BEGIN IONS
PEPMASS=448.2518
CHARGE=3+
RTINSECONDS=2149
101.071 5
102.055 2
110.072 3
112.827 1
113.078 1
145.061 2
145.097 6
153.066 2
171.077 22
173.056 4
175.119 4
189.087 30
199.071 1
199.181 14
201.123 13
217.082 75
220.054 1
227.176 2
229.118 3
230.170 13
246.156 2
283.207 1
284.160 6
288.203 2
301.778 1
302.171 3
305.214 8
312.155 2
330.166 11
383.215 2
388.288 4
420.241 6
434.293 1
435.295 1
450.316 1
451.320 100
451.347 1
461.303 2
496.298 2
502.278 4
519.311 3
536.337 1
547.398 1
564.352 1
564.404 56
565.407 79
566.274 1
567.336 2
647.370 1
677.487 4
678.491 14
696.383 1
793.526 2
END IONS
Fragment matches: 175.12 (y1 +R), 246.16 (y2 +A), 383.22 (y3 +H), 496.30 (y4 +L), 567.34 (y5 +A), 696.38 (y6 +E), 420.24 (b1 +(+304.21)-D), 519.31 (b2 +V), 647.37 (b3 +Q), 101.07 (Q immonium), 102.06 (E immonium), 110.07 (H immonium), 305.21 (whole tag)
Match: (+304.21)-DVQEALHAR (prob. 0.90)
PTMs: a TMTpro tag on the N-terminus
Formula: C51[13C]7H96N16[15N]2O18
Monoisotopic mass: 1341.7326 Da
Precursor neutral mass: 1341.734 Da
Residues the ladder does not order: none

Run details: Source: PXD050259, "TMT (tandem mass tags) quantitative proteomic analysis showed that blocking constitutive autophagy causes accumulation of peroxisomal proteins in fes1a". The biological material was derived from Arabidopsis thaliana. Nine-day-old seedlings were lysed in SDT buffer, digested with trypsin by FASP, and 100 µg peptides per sample were TMT-labelled. The pooled peptides were fractionated and analysed by LC-MS/MS on a Q Exactive HF. Sample details: material: seedlings; medium: MS solid medium. For digestion, trypsin was used. Instrument: Q Exactive HF (fragmentation by HCD).